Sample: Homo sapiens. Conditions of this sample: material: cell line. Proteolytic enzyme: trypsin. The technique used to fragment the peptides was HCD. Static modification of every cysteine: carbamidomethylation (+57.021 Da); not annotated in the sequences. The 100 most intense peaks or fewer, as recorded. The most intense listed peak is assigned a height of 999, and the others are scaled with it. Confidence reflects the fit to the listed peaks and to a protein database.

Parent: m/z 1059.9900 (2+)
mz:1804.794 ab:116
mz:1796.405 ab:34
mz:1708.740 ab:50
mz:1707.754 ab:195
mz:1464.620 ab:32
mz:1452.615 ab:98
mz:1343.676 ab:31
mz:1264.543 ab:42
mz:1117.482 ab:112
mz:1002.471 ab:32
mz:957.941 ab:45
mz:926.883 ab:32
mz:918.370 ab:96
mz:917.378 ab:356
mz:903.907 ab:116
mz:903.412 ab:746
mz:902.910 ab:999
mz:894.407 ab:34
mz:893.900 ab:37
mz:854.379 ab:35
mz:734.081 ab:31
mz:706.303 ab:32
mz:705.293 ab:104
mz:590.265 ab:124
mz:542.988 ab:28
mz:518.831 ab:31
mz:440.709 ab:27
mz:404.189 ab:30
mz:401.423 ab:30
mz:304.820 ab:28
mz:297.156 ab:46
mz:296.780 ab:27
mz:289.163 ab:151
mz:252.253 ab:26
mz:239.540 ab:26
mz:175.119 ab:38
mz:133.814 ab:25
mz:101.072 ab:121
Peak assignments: 175.119 [y1+] | 289.163 [y2+] | 404.189 [y3+] | 590.265 [y4+] | 705.293 [y5+] | 917.378 [y7+] | 1117.482 [y9+] | 1264.543 [y10+] | 1452.615 [y12+] | 1707.754 [y15+] | 854.379 [y15++] | 1804.794 [y16+] | 902.910 [y16++] | 1002.471 [b10+] | 893.900 [y16-H2O++] | 957.941 [y17-H2O++] | 297.156 [b3-H2O+] | 101.072 [immonium Q] | 706.303 [y5+ iso1] | 894.407 [y16-H2O++ iso1] | 903.412 [y16++ iso1] | 903.907 [y16++ iso2]
Peptide call: VSQPPGTTSFSLPDDWDNR
Probability correct: 0.99
Alternatives: none
Elemental formula: C92H135N25O33
Error: +0.0 ppm
Backbone bonds with an ion: 11 of 18
From protein: Lysine-specific demethylase 5B (KDM5B, Q9UGL1)
Protein positions: 1304-1322
Protein's organism: Homo sapiens
Measured neutral mass: 2117.965 Da
Order taken from the database: V1-Q3, P5-T7, T8-S9, S11-L12, P13-D14